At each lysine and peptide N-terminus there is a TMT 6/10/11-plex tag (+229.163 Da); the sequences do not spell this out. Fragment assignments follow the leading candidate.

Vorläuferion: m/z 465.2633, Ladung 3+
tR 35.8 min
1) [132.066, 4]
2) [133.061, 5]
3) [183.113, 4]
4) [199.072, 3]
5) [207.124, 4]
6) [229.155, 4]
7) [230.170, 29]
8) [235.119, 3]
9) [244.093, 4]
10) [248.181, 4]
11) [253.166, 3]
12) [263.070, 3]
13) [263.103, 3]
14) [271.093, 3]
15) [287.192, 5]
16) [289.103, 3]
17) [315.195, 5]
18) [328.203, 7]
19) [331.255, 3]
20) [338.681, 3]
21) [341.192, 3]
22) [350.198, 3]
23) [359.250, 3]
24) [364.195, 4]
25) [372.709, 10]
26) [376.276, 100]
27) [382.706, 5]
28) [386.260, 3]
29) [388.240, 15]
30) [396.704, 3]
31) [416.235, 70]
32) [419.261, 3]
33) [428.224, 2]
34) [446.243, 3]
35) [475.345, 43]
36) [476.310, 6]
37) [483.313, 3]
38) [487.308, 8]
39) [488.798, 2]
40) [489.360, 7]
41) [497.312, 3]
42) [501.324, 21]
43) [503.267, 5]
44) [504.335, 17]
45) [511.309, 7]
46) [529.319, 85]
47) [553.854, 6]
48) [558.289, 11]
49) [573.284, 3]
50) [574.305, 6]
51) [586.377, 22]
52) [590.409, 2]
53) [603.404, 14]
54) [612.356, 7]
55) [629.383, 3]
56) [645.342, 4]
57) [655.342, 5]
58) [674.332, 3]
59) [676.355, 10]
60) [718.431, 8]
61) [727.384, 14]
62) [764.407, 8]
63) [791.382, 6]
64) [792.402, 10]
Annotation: 230.170 (cleaved tag); 244.093 (internal DQ); 263.070 (internal M[Oxidation]D); 287.192 (b1); 359.250 (y1-NH3); 376.276 (y1); 388.240 (a2); 416.235 (b2); 475.345 (y2); 501.324 (a3); 511.309 (b3-H2O); 529.319 (b3); 586.377 (y3-NH3); 603.404 (y3); 612.356 (b4-CH4SO); 676.355 (b4); 718.431 (y4); 727.384 (b5-CH4SO); 791.382 (b5)
Candidates, best first: {"GELM[Oxidation]DQVK": "99%"}
Mods: oxidation on M4
Precursor error: -0.6 ppm
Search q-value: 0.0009
Organism: Drosophila melanogaster
Measured neutral mass: 1392.768 Da
Residues the ladder does not order: none

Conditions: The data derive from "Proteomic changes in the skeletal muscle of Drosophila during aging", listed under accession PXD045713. The sample was obtained from Drosophila melanogaster. Conditions of this sample: run type: fraction series; strain: w1118; material: thorax (skeletal muscle), male; mixed conditions: age 1 week and 8 weeks; fraction: 13. Proteolysis was carried out with trypsin. Setup: Orbitrap Fusion, HCD.